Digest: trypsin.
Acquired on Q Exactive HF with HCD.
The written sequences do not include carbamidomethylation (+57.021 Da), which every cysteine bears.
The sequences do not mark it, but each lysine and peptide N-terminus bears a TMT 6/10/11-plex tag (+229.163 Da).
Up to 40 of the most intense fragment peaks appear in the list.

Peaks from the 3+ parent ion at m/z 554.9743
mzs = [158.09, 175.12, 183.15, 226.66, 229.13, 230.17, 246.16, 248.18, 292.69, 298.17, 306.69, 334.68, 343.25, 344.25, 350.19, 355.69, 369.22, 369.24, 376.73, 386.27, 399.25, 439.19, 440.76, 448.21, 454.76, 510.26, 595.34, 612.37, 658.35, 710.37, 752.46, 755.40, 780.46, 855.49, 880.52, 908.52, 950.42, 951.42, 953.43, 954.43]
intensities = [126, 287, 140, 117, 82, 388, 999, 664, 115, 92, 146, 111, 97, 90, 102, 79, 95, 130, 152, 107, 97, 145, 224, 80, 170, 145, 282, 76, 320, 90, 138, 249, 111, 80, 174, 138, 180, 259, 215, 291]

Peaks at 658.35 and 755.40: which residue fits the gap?
Gap of 97.05 observed, consistent with residue mass 97.05 for proline (P).

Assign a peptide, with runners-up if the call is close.
RPEPAQPPISDAR
Confidence: secure
Competing matches: -

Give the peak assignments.
175.12 y1; 246.16 y2; 448.21 y4; 658.35 y6; 755.40 y7; 386.27 b1; 612.37 b3; 306.69 b3++; 780.46 b5; 908.52 b6; 454.76 b6++; 158.09 y1-NH3; 229.13 y2-NH3; 595.34 b3-NH3; 298.17 b3-NH3++; 752.46 a5; 880.52 a6; 510.26 int(PPISD); 230.17 whole tag

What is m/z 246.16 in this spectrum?
Assignment for m/z 246.16: y2, i.e. the last 2 residues (AR), charge 1+.

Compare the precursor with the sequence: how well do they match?
The calculated m/z comes out at 554.9757, for an error of -2.5 ppm.

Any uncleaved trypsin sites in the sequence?
None were missed.